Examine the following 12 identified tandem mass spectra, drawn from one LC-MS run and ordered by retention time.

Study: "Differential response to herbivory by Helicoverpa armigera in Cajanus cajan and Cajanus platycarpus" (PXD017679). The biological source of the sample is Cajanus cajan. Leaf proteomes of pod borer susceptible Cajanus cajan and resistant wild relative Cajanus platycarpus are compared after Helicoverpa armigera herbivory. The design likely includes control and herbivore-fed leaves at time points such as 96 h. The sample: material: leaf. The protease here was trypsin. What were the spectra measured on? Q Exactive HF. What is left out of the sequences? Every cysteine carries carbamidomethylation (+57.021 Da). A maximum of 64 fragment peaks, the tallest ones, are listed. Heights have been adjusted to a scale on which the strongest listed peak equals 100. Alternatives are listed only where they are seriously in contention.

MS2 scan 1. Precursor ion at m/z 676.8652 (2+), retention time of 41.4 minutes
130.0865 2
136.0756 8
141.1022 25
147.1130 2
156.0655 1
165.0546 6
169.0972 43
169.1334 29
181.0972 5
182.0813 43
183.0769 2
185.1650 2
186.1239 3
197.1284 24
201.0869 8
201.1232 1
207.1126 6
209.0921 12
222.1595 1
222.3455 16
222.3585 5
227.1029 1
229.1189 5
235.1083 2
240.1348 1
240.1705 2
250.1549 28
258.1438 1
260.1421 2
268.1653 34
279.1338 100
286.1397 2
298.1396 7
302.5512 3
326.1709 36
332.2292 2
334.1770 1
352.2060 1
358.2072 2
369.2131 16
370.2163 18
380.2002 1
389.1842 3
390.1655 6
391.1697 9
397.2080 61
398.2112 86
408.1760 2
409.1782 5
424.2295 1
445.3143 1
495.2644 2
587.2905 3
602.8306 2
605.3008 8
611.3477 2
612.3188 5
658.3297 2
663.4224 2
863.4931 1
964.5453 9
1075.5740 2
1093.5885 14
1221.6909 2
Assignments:
* 1093.59 = y10
* 964.55 = y9
* 389.18 = b3
* 332.23 = y3
* 260.14 = b2
* 611.35 = y11(2+)
* 130.09 = y1-17
* 663.42 = y6
* 147.11 = y1
* 1075.57 = y10-18
* 1221.69 = y11
* 602.83 = y11-17(2+)
* 445.31 = y4
* 863.49 = y8
What it could be:
#1 MKETAEAFLGKK (0.90)
Elemental formula: C60H101N15O18S
Calculated monoisotopic mass: 1351.7170 Da
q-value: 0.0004

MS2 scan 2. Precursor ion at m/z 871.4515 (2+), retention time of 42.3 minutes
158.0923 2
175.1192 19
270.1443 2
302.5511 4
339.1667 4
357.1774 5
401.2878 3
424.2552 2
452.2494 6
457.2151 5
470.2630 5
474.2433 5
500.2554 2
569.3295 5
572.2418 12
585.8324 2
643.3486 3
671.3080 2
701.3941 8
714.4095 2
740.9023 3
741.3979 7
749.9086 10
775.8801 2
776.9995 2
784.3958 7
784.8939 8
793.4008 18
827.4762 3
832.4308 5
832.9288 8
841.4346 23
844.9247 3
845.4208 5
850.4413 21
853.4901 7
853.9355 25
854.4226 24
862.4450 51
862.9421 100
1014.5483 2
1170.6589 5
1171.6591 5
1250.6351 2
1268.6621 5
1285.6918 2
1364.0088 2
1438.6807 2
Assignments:
* 862.94 = precursor-17(2+)
* 862.45 = precursor-18(2+)
* 175.12 = y1
* 572.24 = b5
* 749.91 = y13(2+)
* 784.89 = b14(2+) isotope
* 701.39 = y6
* 741.40 = y13-17(2+)
* 784.40 = b14(2+)
* 357.18 = internal NEI
* 457.22 = b4
* 1171.66 = y10 isotope
* 1170.66 = y10
* 1268.66 = y11-17
* 470.26 = internal NEII
* 339.17 = internal NEI-18
* 401.29 = y3
* 643.35 = y11(2+)
* 740.90 = y13-18(2+)
* 671.31 = b12(2+)
* 158.09 = y1-17
* 1285.69 = y11
* 585.83 = y10(2+)
* 775.88 = b14-17(2+)
What it could be:
#1 NEGRDLAREGNEIIR (0.90)
Elemental formula: C70H120N26O26
Calculated monoisotopic mass: 1740.8867 Da
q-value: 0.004

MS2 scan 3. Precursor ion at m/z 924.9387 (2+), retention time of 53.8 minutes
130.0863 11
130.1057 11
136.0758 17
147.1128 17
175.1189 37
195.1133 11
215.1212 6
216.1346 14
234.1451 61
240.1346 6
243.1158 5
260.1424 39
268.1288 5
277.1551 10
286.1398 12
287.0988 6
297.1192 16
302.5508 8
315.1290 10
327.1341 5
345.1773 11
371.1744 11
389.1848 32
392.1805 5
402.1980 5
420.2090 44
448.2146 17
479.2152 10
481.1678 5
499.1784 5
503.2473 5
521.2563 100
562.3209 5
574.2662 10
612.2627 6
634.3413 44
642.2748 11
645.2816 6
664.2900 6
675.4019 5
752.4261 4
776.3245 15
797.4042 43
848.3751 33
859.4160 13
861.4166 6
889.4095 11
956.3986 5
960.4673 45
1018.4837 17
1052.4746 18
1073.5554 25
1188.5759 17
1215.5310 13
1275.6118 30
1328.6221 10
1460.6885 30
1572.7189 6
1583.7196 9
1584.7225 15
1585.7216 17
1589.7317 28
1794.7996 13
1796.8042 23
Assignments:
* 521.26 = y5
* 234.15 = y2
* 960.47 = y8
* 420.21 = y4
* 634.34 = y6
* 797.40 = y7
* 260.14 = b2
* 389.18 = b3
* 1275.61 = y11
* 1460.69 = y13
* 1589.73 = y14
* 1073.56 = y9
* 1052.47 = b9
* 1188.58 = y10
* 136.08 = imm(Y)
* 147.11 = y1
* 297.12 = internal EGQ-18
* 776.32 = b7
* 216.13 = y2-18
* 859.42 = y15(2+)
* 1215.53 = b10
* 371.17 = b3-18
* 130.09 = y1-17
* 889.41 = b8
* 345.18 = y3-18
* 574.27 = b5
* 479.22 = internal SDIY
* 277.16 = internal IY
* 1328.62 = b11
* 315.13 = internal EGQ
* 1572.72 = y14-17
* 861.42 = a8
* 327.13 = internal YY
* 503.25 = y5-18
* 392.18 = internal DIY
* 402.20 = y4-18
* 243.12 = b2-17
What it could be:
#1 MKEGQSDIYYITGESK (0.99)
Elemental formula: C80H125N19O29S
Calculated monoisotopic mass: 1847.8611 Da
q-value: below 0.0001
Protein's organism: Cajanus cajan

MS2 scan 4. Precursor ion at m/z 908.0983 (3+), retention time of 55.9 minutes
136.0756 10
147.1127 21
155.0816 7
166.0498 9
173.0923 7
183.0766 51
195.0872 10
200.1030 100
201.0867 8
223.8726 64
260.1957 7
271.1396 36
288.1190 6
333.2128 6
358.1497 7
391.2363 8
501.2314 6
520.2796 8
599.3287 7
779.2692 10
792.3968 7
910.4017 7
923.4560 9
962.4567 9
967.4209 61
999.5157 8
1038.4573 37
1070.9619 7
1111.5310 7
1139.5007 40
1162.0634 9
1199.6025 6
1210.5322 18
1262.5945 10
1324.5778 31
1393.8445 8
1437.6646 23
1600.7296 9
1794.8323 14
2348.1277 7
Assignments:
* 200.10 = b2
* 967.42 = y8
* 183.08 = b2-17
* 1139.50 = y10
* 1038.46 = y9
* 271.14 = b3
* 1324.58 = y12
* 1437.66 = y13
* 147.11 = y1
* 1210.53 = y11
* 1794.83 = y16
* 136.08 = imm(Y)
* 195.09 = internal GH
* 1600.73 = y14
* 1162.06 = y21(2+)
* 201.09 = internal AE
* 520.28 = y4
* 391.24 = y3
* 358.15 = internal GHY
* 1111.53 = y20(2+)
* 155.08 = internal AT-18
* 260.20 = y2
* 792.40 = b15(2+)
* 910.40 = y7
* 173.09 = internal AT
* 501.23 = b5
* 288.12 = internal ETG
What it could be:
#1 AQAETGEIKGHYLNATAGTCEEMIK (0.99)
Elemental formula: C114H184N32O41S2
Calculated monoisotopic mass: 2721.2738 Da
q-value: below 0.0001

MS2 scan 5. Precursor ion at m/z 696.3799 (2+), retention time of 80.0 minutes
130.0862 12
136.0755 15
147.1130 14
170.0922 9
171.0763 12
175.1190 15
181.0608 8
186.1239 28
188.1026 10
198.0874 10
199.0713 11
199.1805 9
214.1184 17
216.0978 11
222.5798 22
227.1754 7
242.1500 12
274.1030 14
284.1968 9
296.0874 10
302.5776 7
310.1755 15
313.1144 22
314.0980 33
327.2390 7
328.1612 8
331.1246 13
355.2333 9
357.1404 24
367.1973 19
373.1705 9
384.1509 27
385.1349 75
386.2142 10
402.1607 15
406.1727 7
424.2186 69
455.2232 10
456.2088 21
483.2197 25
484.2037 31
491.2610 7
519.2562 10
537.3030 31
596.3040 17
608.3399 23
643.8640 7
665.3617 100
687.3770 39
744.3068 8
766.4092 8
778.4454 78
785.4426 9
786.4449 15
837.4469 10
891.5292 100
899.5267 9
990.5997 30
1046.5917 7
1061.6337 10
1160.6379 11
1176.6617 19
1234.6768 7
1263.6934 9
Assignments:
* 665.36 = y7
* 891.53 = y9
* 778.45 = y8
* 385.13 = b4-17
* 424.22 = y4
* 687.38 = precursor-18(2+)
* 314.10 = b3-17
* 484.20 = b5-17
* 537.30 = y5
* 990.60 = y10
* 384.15 = b4-18
* 483.22 = b5-18
* 608.34 = y6
* 313.11 = b3-18
* 367.20 = y3
* 1176.66 = y12
* 596.30 = b6-18
* 402.16 = b4
* 136.08 = imm(Y)
* 310.18 = y2
* 147.11 = y1
* 274.10 = internal SDA
* 331.12 = b3
* 130.09 = y1-17
* 242.15 = internal LGA
* 199.07 = b2-17
* 216.10 = b2
* 198.09 = b2-18
* 188.10 = a2
* 1061.63 = y11
* 837.45 = b9-18
* 1263.69 = y13
* 355.23 = internal LLGA
* 373.17 = internal SDAV
* 284.20 = internal AVL
* 199.18 = internal LL-28
* 766.41 = b8-18
* 227.18 = internal LL
What it could be:
#1 QSDAVLLGAIGGYK (0.99)
Elemental formula: C62H102N16O20
Calculated monoisotopic mass: 1390.7456 Da
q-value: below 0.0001
Protein's organism: Cajanus cajan

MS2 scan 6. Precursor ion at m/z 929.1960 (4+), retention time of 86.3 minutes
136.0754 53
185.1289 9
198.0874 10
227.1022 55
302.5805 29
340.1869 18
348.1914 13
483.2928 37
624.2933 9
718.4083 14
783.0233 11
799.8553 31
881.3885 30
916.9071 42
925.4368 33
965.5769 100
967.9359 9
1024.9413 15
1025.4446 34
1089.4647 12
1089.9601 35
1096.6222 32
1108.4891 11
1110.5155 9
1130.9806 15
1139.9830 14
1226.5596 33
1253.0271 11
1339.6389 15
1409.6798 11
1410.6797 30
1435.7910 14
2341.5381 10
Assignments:
* 965.58 = y9
* 227.10 = internal PE
* 136.08 = imm(Y)
* 916.91 = b17(2+)
* 483.29 = y9(2+)
* 1025.44 = b19(2+) isotope
* 925.44 = b9
* 1096.62 = y10
* 799.86 = b15(2+)
* 881.39 = b16(2+)
* 340.19 = internal PEL
* 1024.94 = b19(2+)
* 1130.98 = b21-18(2+)
* 1139.98 = b21(2+)
* 1435.79 = y13
* 718.41 = y13(2+)
* 1089.46 = b20(2+)
* 1253.03 = b23(2+)
* 1110.52 = b11
* 624.29 = b12(2+)
* 185.13 = internal LA
What it could be:
#1 RPEEIGAGDQGHM(ox)FGYATDETPELMPLSHVLATK (0.90)
Elemental formula: C161H249N43O54S2
Calculated monoisotopic mass: 3712.7501 Da
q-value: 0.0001

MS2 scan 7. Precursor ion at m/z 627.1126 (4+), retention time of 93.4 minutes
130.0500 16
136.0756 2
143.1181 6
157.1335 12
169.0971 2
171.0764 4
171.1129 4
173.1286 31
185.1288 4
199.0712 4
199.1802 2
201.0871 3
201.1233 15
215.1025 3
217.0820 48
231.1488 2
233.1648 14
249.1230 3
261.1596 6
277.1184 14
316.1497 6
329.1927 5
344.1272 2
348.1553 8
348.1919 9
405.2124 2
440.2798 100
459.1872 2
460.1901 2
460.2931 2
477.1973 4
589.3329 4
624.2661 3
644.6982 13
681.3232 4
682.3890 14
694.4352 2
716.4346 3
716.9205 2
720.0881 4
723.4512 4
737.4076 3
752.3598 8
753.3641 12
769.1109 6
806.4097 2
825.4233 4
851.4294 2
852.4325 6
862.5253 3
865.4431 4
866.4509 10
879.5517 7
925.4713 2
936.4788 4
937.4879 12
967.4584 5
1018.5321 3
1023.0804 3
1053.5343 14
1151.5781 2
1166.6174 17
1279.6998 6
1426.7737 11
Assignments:
* 440.28 = y8(2+)
* 173.13 = a2
* 201.12 = b2
* 682.39 = y19(3+)
* 644.70 = y18(3+)
* 348.19 = b3
* 879.55 = y8
* 769.11 = y21(3+)
* 329.19 = y3
* 720.09 = y20(3+)
* 862.53 = y8-17
* 1023.08 = y19(2+)
* 694.44 = y6-17
* 716.92 = y13(2+)
What it could be:
#1 TVFIIGATNRPDIIDPALLRPGR (0.90)
Elemental formula: C113H189N33O31
Calculated monoisotopic mass: 2504.4227 Da
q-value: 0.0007

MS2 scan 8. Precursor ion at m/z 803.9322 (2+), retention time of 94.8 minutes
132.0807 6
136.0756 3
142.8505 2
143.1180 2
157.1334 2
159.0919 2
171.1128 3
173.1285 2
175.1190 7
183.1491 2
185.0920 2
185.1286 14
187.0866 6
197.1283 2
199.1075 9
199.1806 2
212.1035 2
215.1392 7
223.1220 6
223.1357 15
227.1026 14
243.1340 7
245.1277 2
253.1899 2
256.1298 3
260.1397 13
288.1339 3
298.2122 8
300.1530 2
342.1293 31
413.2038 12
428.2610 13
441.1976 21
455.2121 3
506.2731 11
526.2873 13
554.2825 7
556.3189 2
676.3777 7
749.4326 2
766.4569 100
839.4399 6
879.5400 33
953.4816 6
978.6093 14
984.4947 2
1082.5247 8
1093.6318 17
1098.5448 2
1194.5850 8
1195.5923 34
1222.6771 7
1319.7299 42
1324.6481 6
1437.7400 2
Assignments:
* 766.46 = y7
* 1319.73 = y12
* 879.54 = y8
* 342.13 = internal PED
* 441.20 = internal PEDV
* 1093.63 = y10
* 227.10 = internal PE
* 978.61 = y9
* 260.14 = a2
* 428.26 = y4
* 199.11 = internal PE-28
* 554.28 = internal PEDVL
* 1222.68 = y11
* 175.12 = y1
* 288.13 = b2
* 749.43 = y7-17
* 197.13 = internal PV
* 556.32 = y5
* 159.09 = imm(W)
What it could be:
#1 TWPEDVLPLQPVGR (0.99)
Elemental formula: C74H115N19O21
Calculated monoisotopic mass: 1605.8515 Da
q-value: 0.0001
Protein's organism: Cajanus cajan
Looks chimeric with: AVIELENYGLPFSR (2+), giving b2 171.11, y4 506.27, y6 676.38, y7 839.44, y8 953.48, y9 1082.52, y11 1324.65, y12 1437.74

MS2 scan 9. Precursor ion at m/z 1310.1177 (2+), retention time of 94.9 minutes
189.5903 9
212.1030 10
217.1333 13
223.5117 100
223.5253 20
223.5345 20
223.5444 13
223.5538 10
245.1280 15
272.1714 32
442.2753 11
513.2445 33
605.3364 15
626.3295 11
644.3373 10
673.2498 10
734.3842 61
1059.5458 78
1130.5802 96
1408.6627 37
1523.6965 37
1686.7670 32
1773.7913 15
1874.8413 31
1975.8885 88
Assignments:
* 1130.58 = y10
* 1975.89 = y17
* 1059.55 = y9
* 734.38 = y6
* 1408.66 = y12
* 1523.70 = y13
* 513.24 = b6-18
* 1686.77 = y14
* 272.17 = y2
* 1874.84 = y16
* 605.34 = y5
* 1773.79 = y15
* 245.13 = internal PF
* 217.13 = internal PF-28
* 626.33 = b7-18
* 442.28 = y4
* 212.10 = b3-18
* 644.34 = b7
What it could be:
#1 TAGGPFITTSYDYDAPIDEYGLPR (0.99)
Elemental formula: C119H171N27O40
Calculated monoisotopic mass: 2618.2177 Da
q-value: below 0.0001
Protein's organism: Cajanus cajan

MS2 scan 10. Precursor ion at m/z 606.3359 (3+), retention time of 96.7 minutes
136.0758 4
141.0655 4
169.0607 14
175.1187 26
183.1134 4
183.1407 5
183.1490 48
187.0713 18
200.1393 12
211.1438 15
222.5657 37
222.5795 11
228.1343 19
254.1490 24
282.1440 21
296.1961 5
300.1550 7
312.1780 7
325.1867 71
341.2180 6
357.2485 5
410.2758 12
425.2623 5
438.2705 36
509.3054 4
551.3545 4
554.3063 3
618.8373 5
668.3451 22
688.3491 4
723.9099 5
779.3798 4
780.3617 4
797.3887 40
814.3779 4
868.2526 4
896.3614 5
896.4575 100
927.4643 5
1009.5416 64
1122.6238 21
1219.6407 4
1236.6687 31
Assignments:
* 896.46 = y7
* 325.19 = internal PIN
* 1009.54 = y8
* 183.15 = internal PI-28
* 797.39 = y6
* 438.27 = internal PINL
* 1236.67 = y10
* 175.12 = y1
* 668.35 = y5
* 1122.62 = y9
* 282.14 = b3-18
* 228.13 = internal IN
* 187.07 = b2
* 211.14 = internal PI
* 169.06 = b2-18
* 200.14 = internal IN-28
* 300.16 = b3
* 312.18 = y2
* 341.22 = internal INL
* 723.91 = y12(2+)
* 425.26 = y3
* 618.84 = y10(2+)
* 1219.64 = y10-17
* 551.35 = internal PINLI
* 779.38 = y6-18
* 780.36 = y6-17
* 554.31 = y4
What it could be:
#1 EGLAPINLIVENELHR (0.99)
Elemental formula: C80H133N23O25
Calculated monoisotopic mass: 1815.9843 Da
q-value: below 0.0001

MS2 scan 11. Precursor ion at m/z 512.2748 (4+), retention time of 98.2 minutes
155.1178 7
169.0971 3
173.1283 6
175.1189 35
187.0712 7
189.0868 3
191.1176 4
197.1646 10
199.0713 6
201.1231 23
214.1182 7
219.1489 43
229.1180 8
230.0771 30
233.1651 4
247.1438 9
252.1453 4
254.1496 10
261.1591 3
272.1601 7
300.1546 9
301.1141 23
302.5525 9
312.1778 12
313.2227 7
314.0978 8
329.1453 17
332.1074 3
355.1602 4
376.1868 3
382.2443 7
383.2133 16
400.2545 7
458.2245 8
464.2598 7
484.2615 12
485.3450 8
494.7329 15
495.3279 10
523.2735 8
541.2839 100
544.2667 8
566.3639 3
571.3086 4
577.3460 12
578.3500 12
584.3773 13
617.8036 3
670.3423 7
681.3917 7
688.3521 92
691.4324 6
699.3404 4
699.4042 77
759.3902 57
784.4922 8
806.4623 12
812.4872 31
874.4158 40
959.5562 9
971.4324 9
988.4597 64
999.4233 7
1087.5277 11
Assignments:
* 541.28 = y5
* 688.35 = y6
* 699.40 = b7
* 988.46 = y9
* 759.39 = y7
* 219.15 = internal FV-28
* 874.42 = y8
* 175.12 = y1
* 812.49 = b8
* 230.08 = internal ND
* 201.12 = internal SL
* 301.11 = internal NDA
* 329.15 = internal VND
* 383.21 = y3
* 494.73 = y9(2+)
* 584.38 = b6
* 484.26 = y4
* 312.18 = y2
* 1087.53 = y10
* 495.33 = b5-18
* 254.15 = internal LAS-18
* 247.14 = internal FV
* 971.43 = y9-17
* 959.56 = b9
* 300.15 = internal LAD
* 229.12 = internal DL
* 523.27 = y5-18
* 784.49 = a8
* 544.27 = y10(2+)
* 313.22 = b3
* 272.16 = internal LAS
* 681.39 = b7-18
* 382.24 = b4-18
* 670.34 = y6-18
* 187.07 = internal AD
* 214.12 = internal VN
* 400.25 = b4
* 173.13 = internal SL-28
* 233.17 = internal LF-28
* 566.36 = b6-18
* 261.16 = internal LF
* 617.80 = y11(2+)
* 376.19 = internal DLF
What it could be:
#1 KLASLADLFVNDAFGTAHR (0.99)
Elemental formula: C92H144N26O27
Calculated monoisotopic mass: 2045.0694 Da
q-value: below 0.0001
Protein's organism: Cajanus cajan

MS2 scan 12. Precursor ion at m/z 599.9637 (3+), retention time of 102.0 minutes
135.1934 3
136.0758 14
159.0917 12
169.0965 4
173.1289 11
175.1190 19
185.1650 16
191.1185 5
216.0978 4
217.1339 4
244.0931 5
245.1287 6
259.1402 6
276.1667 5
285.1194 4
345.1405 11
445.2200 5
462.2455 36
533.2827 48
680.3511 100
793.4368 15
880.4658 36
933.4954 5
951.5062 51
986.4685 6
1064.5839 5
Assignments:
* 680.35 = y5
* 951.51 = y8
* 533.28 = y4
* 462.25 = y3
* 880.47 = y7
* 175.12 = y1
* 793.44 = y6
* 159.09 = imm(W)
* 345.14 = b4
* 259.14 = y2-17
* 933.50 = y8-18
* 276.17 = y2
* 1064.58 = y9
* 244.09 = b3
* 445.22 = y3-17
* 216.10 = a3
What it could be:
#1 GGETSTNSIASIFAWTR (0.99)
Elemental formula: C78H120N22O27
Calculated monoisotopic mass: 1796.8693 Da
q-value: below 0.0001
Protein's organism: Cajanus cajan